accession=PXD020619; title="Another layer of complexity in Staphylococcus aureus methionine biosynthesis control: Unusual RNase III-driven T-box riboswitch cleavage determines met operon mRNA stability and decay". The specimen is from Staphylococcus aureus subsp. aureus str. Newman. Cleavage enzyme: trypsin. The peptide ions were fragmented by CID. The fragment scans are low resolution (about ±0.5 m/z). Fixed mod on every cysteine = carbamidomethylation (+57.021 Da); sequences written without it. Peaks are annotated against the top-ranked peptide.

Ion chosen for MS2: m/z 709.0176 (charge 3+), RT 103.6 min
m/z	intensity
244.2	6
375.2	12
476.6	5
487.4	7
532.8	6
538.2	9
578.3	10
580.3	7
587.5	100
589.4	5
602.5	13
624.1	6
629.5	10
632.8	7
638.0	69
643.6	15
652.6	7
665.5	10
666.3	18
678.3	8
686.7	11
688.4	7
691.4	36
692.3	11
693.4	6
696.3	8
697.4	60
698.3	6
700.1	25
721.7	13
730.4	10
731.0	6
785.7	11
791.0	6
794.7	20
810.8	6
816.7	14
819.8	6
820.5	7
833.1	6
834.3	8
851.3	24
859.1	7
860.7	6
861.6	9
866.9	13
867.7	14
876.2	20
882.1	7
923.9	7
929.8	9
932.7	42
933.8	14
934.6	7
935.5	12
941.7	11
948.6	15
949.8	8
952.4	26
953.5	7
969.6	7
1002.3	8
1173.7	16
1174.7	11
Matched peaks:
375.2,b(3)
487.4,y(4)
538.2,b(4)
578.3,y(10)-H2O²⁺
580.3,b(10)-H2O²⁺
587.5,y(10)²⁺
589.4,b(10)²⁺
632.8,b(11)²⁺
638.0,y(11)²⁺
666.3,b(5)
697.4,b(12)-H2O²⁺
730.4,y(13)²⁺
785.7,y(14)-H2O²⁺
794.7,y(14)²⁺
834.3,b(7)-NH3
851.3,b(7)
861.6,y(7)
876.2,y(15)²⁺
941.7,y(16)²⁺
948.6,y(8)
949.8,y(8) isotope
952.4,b(8)
953.5,b(8) isotope
1173.7,y(10)
1174.7,y(10) isotope
Call: NEMYQGQTPQSFNINLLK (prob. 99%)
Chemical formula: C93H145N25O30S; Monoisotopic mass: 2124.0310 Da; Precursor mass error: -0.0 ppm; Share of listed intensity explained: 55%; Bonds covered: 9 of 17; Protein's organism: Staphylococcus aureus; Observed mass: 2124.031 Da; Stretches of unproven order: N1-E2, G6-Q7, P9-Q10, F12-I14, N15-K18